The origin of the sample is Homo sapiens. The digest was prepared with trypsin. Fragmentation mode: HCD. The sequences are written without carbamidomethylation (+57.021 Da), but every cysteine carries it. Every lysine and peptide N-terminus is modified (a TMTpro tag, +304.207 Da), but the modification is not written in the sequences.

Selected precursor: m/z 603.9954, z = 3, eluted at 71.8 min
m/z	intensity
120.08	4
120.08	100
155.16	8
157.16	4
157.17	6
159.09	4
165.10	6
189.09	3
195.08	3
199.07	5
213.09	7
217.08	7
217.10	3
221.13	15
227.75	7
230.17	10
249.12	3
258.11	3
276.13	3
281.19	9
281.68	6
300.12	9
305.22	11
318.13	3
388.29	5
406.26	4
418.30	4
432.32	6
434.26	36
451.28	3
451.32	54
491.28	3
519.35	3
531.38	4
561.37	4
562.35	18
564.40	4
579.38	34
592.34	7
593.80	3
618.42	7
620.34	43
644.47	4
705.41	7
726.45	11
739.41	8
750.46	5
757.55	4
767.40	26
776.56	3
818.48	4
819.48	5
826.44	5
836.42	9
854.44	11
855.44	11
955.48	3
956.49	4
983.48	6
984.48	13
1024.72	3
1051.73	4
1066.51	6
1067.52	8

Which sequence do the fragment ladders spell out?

The 3+ precursor ion, m/z 603.9954, has neutral mass 1808.964 Da.

y ladder, starting at 19.018 for water plus a proton, read from the C-terminus:
y1 451.32: +432.30 = K(+304.21)
y2 579.38: +128.06 = Q
y3 726.45: +147.07 = F
Subtract the last y ion from the whole peptide (MH+): 1083.52 = unidentified residues

The b series goes from the N-terminus, and its starting value is a proton (1.007):
b1 434.26: +433.25 = E with the terminal +304.21
b2 620.34: +186.08 = W
b3 767.40: +147.06 = F
b4 854.44: +87.04 = S
b5 983.48: +129.04 = E

The complement of y 726.45 lies 101.05 from b 983.48: T

Result: EWFSETFQK, 1808.959 Da (calculated).

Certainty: 99%
Fragment matches: imm F at 120.08, y1 at 451.32, b2 at 620.34, b1 at 434.26, y2 at 579.38, b3 at 767.40, y2-NH3 at 562.35, int TF-CO at 221.13, b4 isotope at 855.44, b4 at 854.44, y3 at 726.45, tag ion at 305.22, b4-H2O at 836.42, int SET-H2O at 300.12, a3 at 739.41, a2 at 592.34, int SE at 217.08, b5 at 983.48, y2-NH3++ at 281.68, b6-H2O at 1066.51, int SE-H2O at 199.07, a1 at 406.26, imm W at 159.09, y2-H2O at 561.37, int FQ at 276.13, int SE-CO at 189.09, int TF at 249.12, a5 at 955.48, int SET at 318.13